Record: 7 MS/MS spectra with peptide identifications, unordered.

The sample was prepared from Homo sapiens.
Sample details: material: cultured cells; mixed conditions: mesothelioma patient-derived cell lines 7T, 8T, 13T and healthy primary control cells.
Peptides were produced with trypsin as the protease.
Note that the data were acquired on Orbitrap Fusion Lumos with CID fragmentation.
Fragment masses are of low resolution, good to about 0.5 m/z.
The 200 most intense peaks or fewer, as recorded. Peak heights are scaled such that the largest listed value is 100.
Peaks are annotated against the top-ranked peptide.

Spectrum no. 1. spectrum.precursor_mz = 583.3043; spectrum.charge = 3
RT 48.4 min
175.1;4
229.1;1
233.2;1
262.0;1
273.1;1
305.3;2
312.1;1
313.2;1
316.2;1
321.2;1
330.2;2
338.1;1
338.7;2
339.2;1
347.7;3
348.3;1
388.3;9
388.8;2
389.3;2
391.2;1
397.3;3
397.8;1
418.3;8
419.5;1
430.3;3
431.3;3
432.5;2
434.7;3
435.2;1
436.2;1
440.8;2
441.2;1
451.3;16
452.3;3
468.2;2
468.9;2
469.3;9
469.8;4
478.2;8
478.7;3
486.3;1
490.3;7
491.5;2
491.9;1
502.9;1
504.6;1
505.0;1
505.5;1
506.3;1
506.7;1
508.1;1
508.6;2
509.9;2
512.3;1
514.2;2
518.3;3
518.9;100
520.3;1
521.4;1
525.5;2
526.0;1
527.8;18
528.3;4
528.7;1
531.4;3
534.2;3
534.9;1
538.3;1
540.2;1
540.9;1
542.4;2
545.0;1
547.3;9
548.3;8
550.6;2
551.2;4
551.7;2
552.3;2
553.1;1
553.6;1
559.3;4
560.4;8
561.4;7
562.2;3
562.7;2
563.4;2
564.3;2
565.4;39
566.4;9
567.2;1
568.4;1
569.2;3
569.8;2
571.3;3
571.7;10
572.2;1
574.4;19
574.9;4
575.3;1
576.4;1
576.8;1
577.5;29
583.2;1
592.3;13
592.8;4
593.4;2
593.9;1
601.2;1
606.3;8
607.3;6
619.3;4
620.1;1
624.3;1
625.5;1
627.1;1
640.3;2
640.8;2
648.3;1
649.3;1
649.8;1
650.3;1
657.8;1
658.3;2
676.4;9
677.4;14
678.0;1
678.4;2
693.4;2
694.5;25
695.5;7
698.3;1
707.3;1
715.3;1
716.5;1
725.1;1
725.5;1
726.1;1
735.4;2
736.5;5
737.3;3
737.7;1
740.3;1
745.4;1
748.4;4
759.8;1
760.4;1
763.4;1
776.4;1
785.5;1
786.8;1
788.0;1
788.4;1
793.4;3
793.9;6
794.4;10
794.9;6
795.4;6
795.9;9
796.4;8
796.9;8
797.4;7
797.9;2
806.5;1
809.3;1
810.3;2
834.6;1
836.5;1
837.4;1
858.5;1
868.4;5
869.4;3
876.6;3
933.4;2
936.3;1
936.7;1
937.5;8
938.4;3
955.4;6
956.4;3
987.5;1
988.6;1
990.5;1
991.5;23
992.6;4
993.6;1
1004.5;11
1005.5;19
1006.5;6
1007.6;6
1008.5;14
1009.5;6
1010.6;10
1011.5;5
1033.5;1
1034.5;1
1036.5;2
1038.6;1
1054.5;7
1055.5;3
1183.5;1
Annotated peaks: 451.3 [y1 +K(tmtpro)] | 565.4 [y2 +N] | 694.5 [y3 +E] | 793.4 [y4 +V] | 868.4 [b5] | 955.4 [b6 +S] | 478.2 [b6^2+] | 1054.5 [b7 +V] | 527.8 [b7^2+] | 592.3 [b8^2+ +E] | 547.3 [y2-18] | 676.4 [y3-18] | 677.4 [y3-17] | 469.3 [b6-18^2+] | 518.9 [b7-18^2+] | 577.5 [p-18^3+] | 452.3 [y1 M+1] | 566.4 [y2 M+1] | 695.5 [y3 M+1] | 869.4 [b5 M+1] | 956.4 [b6 M+1] | 1055.5 [b7 M+1]
Putative peptide: (tmtpro)-SSEEMSVENK(tmtpro) 0.99
Formula: C60[13C]14H124N14[15N]4O27S | Backbone bonds with an ion: 5 of 9 | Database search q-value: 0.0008 | Organism: Homo sapiens | Observed mass: 1746.891 Da

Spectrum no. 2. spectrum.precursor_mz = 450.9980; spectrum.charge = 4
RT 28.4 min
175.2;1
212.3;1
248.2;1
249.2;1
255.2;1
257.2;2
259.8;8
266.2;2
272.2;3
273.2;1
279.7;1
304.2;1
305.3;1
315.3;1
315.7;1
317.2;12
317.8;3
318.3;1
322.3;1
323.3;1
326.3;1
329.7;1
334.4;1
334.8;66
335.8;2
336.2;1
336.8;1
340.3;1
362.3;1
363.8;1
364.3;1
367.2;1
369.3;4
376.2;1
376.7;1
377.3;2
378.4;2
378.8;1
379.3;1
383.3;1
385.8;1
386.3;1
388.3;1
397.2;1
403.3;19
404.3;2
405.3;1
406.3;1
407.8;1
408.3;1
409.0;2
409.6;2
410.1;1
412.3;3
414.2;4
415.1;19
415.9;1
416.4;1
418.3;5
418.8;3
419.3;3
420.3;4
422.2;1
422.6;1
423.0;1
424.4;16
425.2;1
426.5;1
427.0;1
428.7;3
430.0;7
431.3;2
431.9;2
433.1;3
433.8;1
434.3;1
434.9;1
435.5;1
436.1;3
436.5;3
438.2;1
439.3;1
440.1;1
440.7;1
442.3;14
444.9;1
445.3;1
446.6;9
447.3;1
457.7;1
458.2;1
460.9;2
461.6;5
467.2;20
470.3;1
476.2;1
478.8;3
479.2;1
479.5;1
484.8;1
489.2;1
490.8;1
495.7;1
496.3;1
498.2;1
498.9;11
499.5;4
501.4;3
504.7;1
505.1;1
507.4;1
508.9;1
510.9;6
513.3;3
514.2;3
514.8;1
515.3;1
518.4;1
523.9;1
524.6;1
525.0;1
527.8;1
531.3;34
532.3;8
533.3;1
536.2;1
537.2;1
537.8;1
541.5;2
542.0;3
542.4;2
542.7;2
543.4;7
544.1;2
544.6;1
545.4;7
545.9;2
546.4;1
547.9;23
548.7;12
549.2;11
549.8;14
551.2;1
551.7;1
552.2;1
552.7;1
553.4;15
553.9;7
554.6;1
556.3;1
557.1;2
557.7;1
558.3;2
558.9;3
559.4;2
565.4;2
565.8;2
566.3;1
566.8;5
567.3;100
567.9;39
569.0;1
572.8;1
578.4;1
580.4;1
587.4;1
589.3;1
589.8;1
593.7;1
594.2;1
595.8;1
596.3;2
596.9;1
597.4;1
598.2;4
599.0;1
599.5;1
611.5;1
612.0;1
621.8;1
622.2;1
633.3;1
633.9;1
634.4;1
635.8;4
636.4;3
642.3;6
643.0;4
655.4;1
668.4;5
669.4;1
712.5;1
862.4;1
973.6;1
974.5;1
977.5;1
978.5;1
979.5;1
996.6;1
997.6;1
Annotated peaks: 272.2 [y2 +PR] | 403.3 [y3 +M] | 531.3 [y4 +Q] | 668.4 [y5 +H] | 334.8 [y5^2+] | 565.4 [y10^2+] | 642.3 [y12^2+ +PG] | 259.8 [b2^2+ +(tmtpro)-GR] | 498.9 [b8^2+] | 567.3 [b9^2+ +H] | 424.4 [b10^3+ +H] | 513.3 [y4-18] | 514.2 [y4-17] | 467.2 [y8^2+ or b11^3+] | 446.6 [p-18^4+] | 404.3 [y3 M+1] | 532.3 [y4 M+1] | 669.4 [y5 M+1]
Putative peptide: (tmtpro)-GRPGPVAGHHQMPR 0.99
Formula: C71[13C]7H126N26[15N]2O19S | Backbone bonds with an ion: 7 of 13 | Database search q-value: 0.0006 | Organism: Homo sapiens | Observed mass: 1799.963 Da

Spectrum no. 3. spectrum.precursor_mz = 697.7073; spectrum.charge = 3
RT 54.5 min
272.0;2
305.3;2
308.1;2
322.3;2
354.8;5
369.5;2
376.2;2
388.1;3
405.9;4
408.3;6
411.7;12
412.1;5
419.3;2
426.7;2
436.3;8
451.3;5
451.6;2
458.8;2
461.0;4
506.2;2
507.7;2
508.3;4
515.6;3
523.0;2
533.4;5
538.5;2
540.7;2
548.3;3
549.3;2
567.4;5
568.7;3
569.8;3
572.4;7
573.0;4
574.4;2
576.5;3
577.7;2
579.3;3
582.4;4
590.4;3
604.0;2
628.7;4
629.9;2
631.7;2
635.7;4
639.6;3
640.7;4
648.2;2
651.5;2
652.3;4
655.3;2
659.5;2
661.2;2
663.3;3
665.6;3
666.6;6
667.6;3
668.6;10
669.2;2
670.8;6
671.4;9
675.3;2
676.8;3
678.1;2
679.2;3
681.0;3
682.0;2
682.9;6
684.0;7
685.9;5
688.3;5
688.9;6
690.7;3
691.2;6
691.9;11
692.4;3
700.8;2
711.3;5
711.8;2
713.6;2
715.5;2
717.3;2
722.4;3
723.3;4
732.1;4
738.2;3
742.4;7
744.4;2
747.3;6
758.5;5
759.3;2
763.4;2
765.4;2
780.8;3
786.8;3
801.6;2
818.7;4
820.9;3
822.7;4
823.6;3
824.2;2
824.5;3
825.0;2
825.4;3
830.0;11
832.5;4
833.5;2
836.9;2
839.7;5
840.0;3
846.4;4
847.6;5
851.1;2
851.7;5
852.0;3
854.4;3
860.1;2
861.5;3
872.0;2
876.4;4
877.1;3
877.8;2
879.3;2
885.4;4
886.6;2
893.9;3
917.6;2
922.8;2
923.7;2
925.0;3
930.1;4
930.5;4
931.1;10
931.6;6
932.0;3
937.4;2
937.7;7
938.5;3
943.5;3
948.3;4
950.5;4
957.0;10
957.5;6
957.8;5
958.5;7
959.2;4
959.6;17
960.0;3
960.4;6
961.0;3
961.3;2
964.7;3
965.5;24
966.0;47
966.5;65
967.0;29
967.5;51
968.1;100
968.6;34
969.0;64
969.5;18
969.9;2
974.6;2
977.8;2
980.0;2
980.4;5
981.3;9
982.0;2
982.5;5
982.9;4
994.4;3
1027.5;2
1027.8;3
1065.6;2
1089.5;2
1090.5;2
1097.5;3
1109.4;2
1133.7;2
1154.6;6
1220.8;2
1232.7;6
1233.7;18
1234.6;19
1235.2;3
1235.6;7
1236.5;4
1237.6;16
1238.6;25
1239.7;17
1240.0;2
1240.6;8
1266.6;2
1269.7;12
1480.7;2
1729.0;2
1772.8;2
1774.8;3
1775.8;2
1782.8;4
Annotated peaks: 451.3 [y1 +K(tmtpro)] | 411.7 [y4^2+ +NTR] | 582.4 [b2 +(tmtpro)-NY] | 711.3 [b3 +E] | 1097.5 [b6 +LLC(cam)] | 1269.7 [b8 +GD] | 691.9 [p-18^3+]
Putative peptide: (tmtpro)-NYELLC(cam)GDNTRK(tmtpro) 0.90
Formula: C77[13C]14H149N21[15N]4O28S | Backbone bonds with an ion: 5 of 11 | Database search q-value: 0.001 | Organism: Bos taurus | Observed mass: 2090.100 Da

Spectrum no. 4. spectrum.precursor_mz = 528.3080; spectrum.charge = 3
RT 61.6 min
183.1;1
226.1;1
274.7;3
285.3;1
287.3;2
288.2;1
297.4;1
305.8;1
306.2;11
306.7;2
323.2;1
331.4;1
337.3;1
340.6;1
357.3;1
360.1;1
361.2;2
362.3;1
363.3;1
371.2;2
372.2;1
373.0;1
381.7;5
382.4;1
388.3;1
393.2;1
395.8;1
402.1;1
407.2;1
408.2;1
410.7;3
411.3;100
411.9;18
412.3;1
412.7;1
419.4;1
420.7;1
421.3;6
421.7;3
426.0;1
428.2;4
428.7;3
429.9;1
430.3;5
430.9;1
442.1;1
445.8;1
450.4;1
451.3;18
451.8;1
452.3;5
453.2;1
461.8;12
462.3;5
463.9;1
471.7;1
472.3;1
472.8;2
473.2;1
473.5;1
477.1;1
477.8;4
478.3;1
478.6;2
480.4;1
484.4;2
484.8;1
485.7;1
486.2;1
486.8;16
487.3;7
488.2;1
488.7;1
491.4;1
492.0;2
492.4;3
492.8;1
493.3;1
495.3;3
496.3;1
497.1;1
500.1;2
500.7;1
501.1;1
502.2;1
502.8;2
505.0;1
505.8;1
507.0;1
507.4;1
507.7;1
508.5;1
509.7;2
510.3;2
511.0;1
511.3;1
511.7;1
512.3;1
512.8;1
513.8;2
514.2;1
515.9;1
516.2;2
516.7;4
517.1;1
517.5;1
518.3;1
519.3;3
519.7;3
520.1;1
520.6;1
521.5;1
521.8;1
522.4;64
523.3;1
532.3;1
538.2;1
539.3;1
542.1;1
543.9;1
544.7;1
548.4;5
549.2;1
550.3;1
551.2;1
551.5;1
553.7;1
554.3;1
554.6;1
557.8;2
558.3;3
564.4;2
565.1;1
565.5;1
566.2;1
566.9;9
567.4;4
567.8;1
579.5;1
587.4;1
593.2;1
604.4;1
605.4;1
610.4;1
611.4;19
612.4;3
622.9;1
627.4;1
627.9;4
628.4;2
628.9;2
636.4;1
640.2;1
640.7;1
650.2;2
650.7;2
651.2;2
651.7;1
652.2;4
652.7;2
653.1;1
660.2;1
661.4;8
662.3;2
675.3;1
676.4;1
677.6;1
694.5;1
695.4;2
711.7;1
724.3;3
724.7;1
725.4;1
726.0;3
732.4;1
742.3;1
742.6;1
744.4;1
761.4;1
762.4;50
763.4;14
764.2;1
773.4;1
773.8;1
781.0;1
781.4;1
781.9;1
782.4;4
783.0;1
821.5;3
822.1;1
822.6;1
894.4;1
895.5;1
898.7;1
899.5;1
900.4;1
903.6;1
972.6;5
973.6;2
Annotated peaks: 451.3 [y1 +K(tmtpro)] | 611.4 [y2 +C(cam)] | 306.2 [y2^2+] | 724.3 [y3 +L] | 821.5 [y4 +P] | 411.3 [y4^2+] | 461.8 [y5^2+ +T] | 661.4 [b3 +(tmtpro)-NLE] | 762.4 [b4 +T] | 381.7 [b4^2+] | 430.3 [b5^2+ +P] | 972.6 [b6 +L] | 486.8 [b6^2+] | 566.9 [b7^2+ +C(cam)] | 421.3 [b5-18^2+] | 477.8 [b6-18^2+] | 522.4 [p-18^3+] | 612.4 [y2 M+1] | 662.3 [b3 M+1] | 763.4 [b4 M+1] | 973.6 [b6 M+1]
Putative peptide: (tmtpro)-NLETPLC(cam)K(tmtpro) 0.98
Formula: C57[13C]14H121N13[15N]4O20S | Backbone bonds with an ion: 5 of 7 | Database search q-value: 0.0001 | Organism: Homo sapiens | Observed mass: 1581.902 Da

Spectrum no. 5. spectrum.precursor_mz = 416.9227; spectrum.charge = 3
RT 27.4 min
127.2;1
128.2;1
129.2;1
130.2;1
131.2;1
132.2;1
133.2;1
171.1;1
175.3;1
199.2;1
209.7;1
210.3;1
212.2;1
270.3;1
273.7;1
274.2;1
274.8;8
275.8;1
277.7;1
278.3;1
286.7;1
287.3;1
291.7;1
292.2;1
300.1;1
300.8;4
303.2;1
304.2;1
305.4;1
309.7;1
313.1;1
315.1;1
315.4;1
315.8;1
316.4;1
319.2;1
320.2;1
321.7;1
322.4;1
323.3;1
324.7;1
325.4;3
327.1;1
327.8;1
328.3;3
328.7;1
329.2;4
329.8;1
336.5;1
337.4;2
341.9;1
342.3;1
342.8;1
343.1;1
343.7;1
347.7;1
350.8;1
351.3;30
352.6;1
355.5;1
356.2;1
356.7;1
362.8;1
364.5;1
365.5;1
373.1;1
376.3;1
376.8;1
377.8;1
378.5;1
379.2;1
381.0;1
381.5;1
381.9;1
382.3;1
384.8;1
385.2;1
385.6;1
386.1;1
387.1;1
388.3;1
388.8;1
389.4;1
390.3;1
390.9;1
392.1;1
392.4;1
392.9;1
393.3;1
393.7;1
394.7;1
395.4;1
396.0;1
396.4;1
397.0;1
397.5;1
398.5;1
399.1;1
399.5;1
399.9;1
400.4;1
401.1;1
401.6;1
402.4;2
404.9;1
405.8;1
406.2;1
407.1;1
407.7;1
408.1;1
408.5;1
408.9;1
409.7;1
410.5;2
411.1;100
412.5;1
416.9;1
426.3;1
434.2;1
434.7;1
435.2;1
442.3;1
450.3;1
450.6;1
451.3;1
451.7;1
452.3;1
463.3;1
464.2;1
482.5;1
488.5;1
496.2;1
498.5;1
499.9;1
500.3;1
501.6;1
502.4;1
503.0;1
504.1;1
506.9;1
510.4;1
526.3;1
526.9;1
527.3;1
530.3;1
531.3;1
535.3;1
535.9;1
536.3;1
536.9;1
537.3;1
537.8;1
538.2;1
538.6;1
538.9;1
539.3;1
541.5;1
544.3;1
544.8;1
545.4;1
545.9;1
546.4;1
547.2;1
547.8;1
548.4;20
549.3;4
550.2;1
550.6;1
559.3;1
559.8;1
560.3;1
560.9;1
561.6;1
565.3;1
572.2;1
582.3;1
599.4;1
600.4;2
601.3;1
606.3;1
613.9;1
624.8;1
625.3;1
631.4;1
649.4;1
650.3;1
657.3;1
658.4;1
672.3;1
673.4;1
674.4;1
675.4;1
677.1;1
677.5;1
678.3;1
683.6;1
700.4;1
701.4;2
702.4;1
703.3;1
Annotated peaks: 548.4 [y2 +PK(tmtpro)] | 274.8 [y2^2+] | 701.4 [b5] | 351.3 [b5^2+] | 411.1 [p-18^3+] | 549.3 [y2 M+1] | 702.4 [b5 M+1]
Putative peptide: (tmtpro)-GGQPGPK(tmtpro) 0.90
Formula: C43[13C]14H95N11[15N]4O15 | Backbone bonds with an ion: 1 of 6 | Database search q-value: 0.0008 | Organism: Homo sapiens | Observed mass: 1247.746 Da

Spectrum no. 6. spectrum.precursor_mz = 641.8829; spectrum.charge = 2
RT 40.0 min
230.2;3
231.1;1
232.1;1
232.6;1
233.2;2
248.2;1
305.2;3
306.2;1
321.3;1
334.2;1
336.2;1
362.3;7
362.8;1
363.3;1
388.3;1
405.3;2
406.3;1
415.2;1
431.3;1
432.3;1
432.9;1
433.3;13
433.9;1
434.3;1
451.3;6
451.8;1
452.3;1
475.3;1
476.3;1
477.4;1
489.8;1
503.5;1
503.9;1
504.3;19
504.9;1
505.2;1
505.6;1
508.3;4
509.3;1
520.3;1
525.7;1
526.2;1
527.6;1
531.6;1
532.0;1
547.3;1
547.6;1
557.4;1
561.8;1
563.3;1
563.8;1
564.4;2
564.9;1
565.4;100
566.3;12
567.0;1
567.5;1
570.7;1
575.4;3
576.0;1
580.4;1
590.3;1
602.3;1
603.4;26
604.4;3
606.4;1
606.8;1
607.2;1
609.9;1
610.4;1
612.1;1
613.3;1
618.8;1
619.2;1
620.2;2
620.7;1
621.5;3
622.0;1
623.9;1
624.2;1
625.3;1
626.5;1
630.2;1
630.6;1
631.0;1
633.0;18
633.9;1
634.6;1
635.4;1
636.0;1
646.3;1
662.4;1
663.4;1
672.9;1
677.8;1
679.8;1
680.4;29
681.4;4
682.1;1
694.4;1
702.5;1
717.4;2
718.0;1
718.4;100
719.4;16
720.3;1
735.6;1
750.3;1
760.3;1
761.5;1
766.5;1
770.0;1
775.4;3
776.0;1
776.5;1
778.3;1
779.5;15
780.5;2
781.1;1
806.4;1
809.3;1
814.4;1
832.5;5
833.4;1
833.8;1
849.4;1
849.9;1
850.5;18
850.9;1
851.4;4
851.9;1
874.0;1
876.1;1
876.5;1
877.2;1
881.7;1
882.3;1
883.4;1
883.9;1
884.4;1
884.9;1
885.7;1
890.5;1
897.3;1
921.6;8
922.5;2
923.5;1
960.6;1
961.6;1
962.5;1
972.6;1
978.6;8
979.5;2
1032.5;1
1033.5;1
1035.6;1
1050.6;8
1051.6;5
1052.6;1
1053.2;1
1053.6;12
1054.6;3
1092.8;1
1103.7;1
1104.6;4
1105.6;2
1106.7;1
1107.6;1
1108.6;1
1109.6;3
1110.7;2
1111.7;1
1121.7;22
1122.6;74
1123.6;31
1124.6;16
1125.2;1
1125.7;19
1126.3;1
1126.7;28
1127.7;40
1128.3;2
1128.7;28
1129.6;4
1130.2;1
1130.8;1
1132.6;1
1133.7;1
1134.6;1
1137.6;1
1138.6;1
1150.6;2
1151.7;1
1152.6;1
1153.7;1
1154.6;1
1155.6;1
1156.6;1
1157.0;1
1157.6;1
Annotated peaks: 451.3 [y1 +K(tmtpro)] | 508.3 [y2 +G] | 565.4 [y3 +G] | 680.4 [y4 +D] | 779.5 [y5 +V] | 850.5 [y6 +A] | 921.6 [y7 +A] | 362.3 [b1 +(tmtpro)-G] | 433.3 [b2 +A] | 504.3 [b3 +A] | 603.4 [b4 +V] | 718.4 [b5 +D] | 775.4 [b6 +G] | 405.3 [a2] | 575.4 [a4] | 633.0 [p-18^2+] | 509.3 [y2 M+1] | 566.3 [y3 M+1] | 604.4 [b4 M+1] | 681.4 [y4 M+1] | 719.4 [b5 M+1] | 780.5 [y5 M+1] | 922.5 [y7 M+1]
Putative peptide: (tmtpro)-GAAVDGGK(tmtpro) 0.99
Formula: C43[13C]14H97N11[15N]4O17 | Backbone bonds with an ion: 7 of 7 | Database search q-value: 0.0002 | Organism: Homo sapiens | Observed mass: 1281.751 Da

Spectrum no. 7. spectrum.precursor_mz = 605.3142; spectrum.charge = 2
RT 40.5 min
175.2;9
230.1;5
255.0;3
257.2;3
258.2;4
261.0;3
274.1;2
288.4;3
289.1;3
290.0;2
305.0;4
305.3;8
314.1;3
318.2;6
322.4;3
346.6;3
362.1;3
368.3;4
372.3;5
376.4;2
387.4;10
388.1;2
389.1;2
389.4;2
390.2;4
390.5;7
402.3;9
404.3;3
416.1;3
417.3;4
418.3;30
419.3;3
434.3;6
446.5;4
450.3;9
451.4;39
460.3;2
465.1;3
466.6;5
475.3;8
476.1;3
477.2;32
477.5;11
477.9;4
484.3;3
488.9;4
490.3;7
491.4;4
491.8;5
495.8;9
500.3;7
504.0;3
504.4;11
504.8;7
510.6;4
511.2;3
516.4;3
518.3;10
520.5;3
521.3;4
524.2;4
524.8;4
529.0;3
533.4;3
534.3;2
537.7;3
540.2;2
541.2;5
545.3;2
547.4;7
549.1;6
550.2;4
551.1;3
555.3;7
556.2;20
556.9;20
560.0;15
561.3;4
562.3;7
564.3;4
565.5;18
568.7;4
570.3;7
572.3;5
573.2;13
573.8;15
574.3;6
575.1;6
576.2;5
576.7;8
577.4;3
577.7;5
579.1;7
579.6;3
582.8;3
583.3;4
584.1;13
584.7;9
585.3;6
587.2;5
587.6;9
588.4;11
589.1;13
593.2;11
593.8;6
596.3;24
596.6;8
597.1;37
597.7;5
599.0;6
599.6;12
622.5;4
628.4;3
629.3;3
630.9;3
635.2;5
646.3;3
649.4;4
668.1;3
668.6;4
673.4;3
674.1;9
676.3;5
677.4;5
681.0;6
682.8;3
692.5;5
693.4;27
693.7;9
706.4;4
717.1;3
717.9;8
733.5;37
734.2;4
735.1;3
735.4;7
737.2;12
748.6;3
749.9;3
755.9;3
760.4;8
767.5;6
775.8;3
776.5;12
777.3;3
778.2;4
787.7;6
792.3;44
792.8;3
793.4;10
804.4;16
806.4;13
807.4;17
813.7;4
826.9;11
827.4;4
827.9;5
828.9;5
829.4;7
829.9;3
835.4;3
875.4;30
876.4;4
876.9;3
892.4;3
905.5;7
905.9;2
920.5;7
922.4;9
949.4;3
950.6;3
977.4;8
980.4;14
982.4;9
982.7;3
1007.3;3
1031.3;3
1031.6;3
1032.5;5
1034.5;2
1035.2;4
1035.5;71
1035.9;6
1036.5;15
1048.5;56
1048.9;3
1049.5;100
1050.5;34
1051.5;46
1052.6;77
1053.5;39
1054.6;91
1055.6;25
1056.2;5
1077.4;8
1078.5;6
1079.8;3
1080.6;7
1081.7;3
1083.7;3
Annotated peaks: 175.2 [y1 +R] | 477.2 [y4 +AAC(cam)] | 792.3 [y7 +GEE] | 418.3 [b1 +(tmtpro)-L] | 475.3 [b2 +G] | 733.5 [b4 +EE] | 804.4 [b5 +A] | 875.4 [b6 +A] | 1035.5 [b7 +C(cam)] | 776.5 [a5] | 596.3 [p-18^2+] | 419.3 [b1 M+1] | 476.1 [b2 M+1] | 876.4 [b6 M+1]
Putative peptide: (tmtpro)-LGEEAAC(cam)R 0.98
Formula: C43[13C]7H85N13[15N]2O17S | Backbone bonds with an ion: 6 of 7 | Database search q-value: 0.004 | Organism: Homo sapiens | Observed mass: 1208.614 Da